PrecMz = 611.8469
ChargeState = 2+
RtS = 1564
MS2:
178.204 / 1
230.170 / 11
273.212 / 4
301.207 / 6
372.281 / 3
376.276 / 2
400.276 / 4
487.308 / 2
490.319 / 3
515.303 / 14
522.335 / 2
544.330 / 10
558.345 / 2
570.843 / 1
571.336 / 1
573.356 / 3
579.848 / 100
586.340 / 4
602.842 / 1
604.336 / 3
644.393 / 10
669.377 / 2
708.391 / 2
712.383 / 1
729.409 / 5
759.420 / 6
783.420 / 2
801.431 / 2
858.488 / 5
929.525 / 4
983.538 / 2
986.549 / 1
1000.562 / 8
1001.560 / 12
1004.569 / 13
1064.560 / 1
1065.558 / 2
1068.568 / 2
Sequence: (+229.16)-AVDAM(+15.99)NK(+229.16)
Match confidence: 0.99
Mods: a TMT 6/10/11-plex tag on the N-terminus, oxidation on M5 and a TMT 6/10/11-plex tag on K7; Chemical formula: C46[13C]8H93N11[15N]2O16S; Mass error: -0.0 ppm; Matched intensity: 71%; From protein: Glycogen [starch] synthase, liver (Gys2, Q8VCB3); Residues: 91-97; Taxon: Mus musculus; Order not shown by the fragments: none
Fragment assignments: cleaved tag 230.17; a1 273.21; b1 301.21; a2 372.28; y1 376.28; b2 400.28; a3 487.31; y2 490.32; b3 515.30; a4 558.35; y3-CH4SO 573.36; prec-CH4SO++ 579.85; b4 586.34; prec-H2O++ 602.84; y4-CH4SO 644.39; b5-CH4SO 669.38; y4 708.39; y5-CH4SO 759.42; b6-CH4SO 783.42; y6-CH4SO 858.49

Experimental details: Organism(s): Mus musculus. Proteins were proteolysed with trypsin. Acquisition details: instrument Orbitrap Fusion Lumos, fragmentation HCD.